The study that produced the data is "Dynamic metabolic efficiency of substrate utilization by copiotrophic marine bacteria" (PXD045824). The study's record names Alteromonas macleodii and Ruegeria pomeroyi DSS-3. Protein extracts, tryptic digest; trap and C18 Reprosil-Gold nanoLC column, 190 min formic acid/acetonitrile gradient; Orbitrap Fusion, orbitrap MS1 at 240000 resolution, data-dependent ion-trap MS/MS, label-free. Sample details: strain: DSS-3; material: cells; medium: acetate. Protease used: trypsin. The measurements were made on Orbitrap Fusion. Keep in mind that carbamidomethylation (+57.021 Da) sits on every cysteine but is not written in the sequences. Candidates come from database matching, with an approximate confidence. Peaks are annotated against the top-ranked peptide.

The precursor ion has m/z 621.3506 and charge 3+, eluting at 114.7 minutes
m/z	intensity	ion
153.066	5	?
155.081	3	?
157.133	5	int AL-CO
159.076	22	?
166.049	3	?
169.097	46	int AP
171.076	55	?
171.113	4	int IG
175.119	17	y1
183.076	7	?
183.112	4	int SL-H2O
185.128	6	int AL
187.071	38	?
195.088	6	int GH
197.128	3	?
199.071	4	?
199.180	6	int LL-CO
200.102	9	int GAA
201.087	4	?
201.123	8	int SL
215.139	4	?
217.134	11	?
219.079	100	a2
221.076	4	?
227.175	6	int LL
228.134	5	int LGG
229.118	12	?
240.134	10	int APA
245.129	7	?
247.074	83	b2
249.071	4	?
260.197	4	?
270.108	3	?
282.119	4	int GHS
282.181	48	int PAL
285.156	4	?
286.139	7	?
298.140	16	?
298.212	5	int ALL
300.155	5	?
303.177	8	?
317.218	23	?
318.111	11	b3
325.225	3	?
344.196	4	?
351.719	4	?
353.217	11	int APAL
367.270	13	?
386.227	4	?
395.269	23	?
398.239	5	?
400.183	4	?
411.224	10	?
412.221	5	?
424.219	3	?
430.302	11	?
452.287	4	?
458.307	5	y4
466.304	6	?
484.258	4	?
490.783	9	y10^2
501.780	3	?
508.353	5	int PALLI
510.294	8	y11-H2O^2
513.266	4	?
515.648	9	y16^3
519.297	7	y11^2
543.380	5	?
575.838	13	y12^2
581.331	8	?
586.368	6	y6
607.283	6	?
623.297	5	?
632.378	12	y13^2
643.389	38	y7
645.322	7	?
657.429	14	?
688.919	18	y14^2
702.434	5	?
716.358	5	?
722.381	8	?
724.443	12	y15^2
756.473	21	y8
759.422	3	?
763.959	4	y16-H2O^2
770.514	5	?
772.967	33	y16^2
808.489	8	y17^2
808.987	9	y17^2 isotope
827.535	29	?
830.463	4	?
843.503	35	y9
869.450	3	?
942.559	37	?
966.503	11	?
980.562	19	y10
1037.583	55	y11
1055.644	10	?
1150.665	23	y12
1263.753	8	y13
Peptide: DMAPALLIGHSLGGAAVLR, almost certain
Formula: C82H140N24O23S
Calculated mass: 1861.0244 Da
Protein's organism: Ruegeria pomeroyi
Residues whose order the peaks leave open: D1-M2, G14-A15, A16-L18
Likely co-fragmented peptide: GELDGLNLIGLK (2+), giving b2 187.071, y2 260.197, b3 300.155, y3 317.218, y4 430.302, y6 657.429, y7 770.514, y8 827.535, y9 942.559, y10 1055.644